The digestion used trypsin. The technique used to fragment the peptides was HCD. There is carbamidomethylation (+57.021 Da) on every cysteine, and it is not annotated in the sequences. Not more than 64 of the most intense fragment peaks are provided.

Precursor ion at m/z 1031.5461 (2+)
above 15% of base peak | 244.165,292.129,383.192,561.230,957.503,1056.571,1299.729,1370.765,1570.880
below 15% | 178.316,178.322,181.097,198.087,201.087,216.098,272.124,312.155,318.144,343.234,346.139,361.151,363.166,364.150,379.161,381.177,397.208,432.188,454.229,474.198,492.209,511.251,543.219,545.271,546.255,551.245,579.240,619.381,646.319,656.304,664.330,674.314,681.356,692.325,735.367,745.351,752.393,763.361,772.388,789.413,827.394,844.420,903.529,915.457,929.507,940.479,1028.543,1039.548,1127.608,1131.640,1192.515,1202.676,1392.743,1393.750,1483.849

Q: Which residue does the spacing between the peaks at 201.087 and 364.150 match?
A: Here the gap is 163.063, a match for tyrosine (Y) with its residue mass of 163.063.

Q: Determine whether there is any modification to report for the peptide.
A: No, there is none to report.

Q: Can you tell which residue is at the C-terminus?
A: Lysine, written K.

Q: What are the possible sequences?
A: EAYQSIAPAVENGLYLVPK - 0.99

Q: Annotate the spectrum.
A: 198.087 -> int(QS-H2O), 201.087 -> b(2)+, 216.098 -> int(QS), 244.165 -> y(2)+, 292.129 -> int(YQ), 343.234 -> y(3)+, 346.139 -> b(3)-H2O+, 361.151 -> int(YQS-H2O), 363.166 -> int(AYQ), 364.150 -> b(3)+, 379.161 -> int(YQS), 397.208 -> int(PAVE), 474.198 -> b(4)-H2O+, 492.209 -> b(4)+, 511.251 -> int(PAVEN), 551.245 -> a(5)+, 561.230 -> b(5)-H2O+, 579.240 -> b(5)+, 619.381 -> y(5)+, 664.330 -> a(6)+, 674.314 -> b(6)-H2O+, 692.325 -> b(6)+, 735.367 -> a(7)+, 745.351 -> b(7)-H2O+, 763.361 -> b(7)+, 903.529 -> y(8)+, 1131.640 -> y(10)+, 1202.676 -> y(11)+, 1299.729 -> y(12)+, 1370.765 -> y(13)+, 1483.849 -> y(14)+, 1570.880 -> y(15)+

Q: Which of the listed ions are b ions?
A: b2, b3, b4, b5, b6 and b7.

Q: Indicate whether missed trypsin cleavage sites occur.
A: There are none.